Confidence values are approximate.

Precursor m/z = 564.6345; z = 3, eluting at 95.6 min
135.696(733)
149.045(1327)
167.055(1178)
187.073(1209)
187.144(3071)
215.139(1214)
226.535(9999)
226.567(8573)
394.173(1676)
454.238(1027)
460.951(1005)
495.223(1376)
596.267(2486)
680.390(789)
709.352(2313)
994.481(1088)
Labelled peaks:
394.173 y3
495.223 y4
596.267 y5
709.352 y6
994.481 y9
215.139 b2
680.390 b7-H2O
187.144 a2
Assignment: TLLDAALGEVLTTC[Carbamidomethyl]SK
ID confidence: 90%
Modified residues: carbamidomethylation on C14; Formula: C72H126N18O26S; Calculated monoisotopic mass: 1690.8811 Da; Mass error: +0.3 ppm; Explained intensity: 36%; Residues whose order the peaks leave open: T1-L2, L3-L7, G8-V10, C14-K16

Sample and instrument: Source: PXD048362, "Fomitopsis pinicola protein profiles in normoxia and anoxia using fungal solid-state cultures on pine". organism=Fomitopsis pinicola. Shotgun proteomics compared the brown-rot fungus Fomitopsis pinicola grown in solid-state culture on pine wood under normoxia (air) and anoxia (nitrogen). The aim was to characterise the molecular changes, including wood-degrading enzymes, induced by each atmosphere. Proteins run briefly into SDS-PAGE, excised as a single band, trypsin digested; peptides analysed by LC-MS/MS on an Orbitrap (Q-Exactive HF / Exploris 480). The protease here was trypsin. Measurements were performed with Orbitrap Exploris 480 as the instrument.